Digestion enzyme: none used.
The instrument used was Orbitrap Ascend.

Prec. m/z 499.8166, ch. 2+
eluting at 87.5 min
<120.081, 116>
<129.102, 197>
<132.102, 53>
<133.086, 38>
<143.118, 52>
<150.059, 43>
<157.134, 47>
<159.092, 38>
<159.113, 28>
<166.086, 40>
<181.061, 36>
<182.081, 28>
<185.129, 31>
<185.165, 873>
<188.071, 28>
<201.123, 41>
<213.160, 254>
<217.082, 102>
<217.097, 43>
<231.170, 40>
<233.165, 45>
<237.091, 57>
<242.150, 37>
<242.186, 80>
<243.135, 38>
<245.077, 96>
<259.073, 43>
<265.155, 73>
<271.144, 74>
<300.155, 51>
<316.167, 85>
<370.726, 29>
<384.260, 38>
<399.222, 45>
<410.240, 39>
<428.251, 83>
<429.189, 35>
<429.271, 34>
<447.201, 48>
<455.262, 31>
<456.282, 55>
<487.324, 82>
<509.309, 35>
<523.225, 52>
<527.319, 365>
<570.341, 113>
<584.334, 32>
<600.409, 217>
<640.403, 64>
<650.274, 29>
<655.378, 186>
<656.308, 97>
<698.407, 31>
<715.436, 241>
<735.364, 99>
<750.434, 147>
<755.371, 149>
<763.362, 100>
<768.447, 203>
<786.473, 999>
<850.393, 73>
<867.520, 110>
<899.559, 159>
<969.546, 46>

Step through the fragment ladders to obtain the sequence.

In neutral form, the 2+ precursor at m/z 499.8166 has a mass of 997.619 Da.

Beginning at water plus a proton (19.018), read the y ions from the C-terminus:
y1 132.102: +113.084 = L/I
y 487.324: +355.222 = a stretch that the mass alone does not identify
y 600.409: +113.085 = L/I
y 715.436: +115.027 = D
y 786.473: +71.037 = A
y 899.559: +113.086 = L/I
From the final y ion to the full peptide (MH+): 99.07 = V

b series read N-terminus first; origin at a proton (1.007):
b2 213.160: +212.153 = possibly L/I + V
b 399.222: +186.062 = possibly W, or A + D, or E + G
b 640.403: +241.181 = possibly K + L/I
From the final b ion to the whole peptide (MH+ minus water): 340.21 = a stretch that the mass alone does not identify

b 640.403 plus y 487.324 differs from the neutral mass plus two protons by 128.09 = K
b 640.403 plus y 132.102 differs from the neutral mass plus two protons by 227.13 = possibly A + R, or L/I + N, or Q + V

Result: VLADLK{227.13}L, incomplete where a mass is shown. Mass does not tell L from I, so L stands for either.

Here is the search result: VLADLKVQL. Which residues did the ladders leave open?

227.13: VQ, 227.127 by calculation
Total: 997.617 Da calculated, 997.619 Da from the precursor.

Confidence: 99%
Ions assigned:
- y1, 132.102
- int(LA-28), 157.134
- int(LA), 185.129
- a2, 185.165
- b2, 213.160
- y2-18, 242.150
- int(LK), 242.186
- y2-17, 243.135
- int(LAD), 300.155
- b4, 399.222
- int(ADLK), 428.251
- int(DLKV), 456.282
- y4, 487.324
- y5, 600.409
- b6, 640.403
- y6-17, 698.407
- y6, 715.436
- y7, 786.473
- y8, 899.559